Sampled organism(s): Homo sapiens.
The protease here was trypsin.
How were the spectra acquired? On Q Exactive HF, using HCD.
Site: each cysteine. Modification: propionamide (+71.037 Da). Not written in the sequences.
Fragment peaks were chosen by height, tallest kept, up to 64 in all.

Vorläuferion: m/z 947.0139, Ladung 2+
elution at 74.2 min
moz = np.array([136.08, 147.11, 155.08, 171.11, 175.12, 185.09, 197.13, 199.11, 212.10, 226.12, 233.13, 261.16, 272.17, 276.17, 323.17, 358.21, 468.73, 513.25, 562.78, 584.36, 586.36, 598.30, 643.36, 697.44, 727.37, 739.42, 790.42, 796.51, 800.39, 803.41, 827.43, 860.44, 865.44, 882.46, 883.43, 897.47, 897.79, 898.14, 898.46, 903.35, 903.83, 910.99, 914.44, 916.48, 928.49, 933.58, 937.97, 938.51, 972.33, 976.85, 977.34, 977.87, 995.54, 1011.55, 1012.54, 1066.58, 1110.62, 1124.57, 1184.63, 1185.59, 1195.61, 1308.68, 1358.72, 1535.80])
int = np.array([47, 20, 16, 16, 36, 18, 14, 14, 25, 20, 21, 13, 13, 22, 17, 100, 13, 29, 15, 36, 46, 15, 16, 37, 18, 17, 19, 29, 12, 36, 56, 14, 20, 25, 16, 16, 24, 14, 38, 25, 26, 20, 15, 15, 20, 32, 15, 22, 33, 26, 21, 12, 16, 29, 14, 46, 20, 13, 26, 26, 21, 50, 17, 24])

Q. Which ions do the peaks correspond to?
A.
y3	358.21
y8	827.43
b9	1066.58
y9	898.46
y10	1011.55
b7	882.46
b14	1535.80
b2	276.17
y11	1110.62
y1	147.11
y13	1358.72
b8	995.54
y2	261.16

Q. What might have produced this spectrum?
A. KFMQTFVLAPEGSVPNK (high, 90%)

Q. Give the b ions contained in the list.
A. b2, b7, b8, b9 and b14.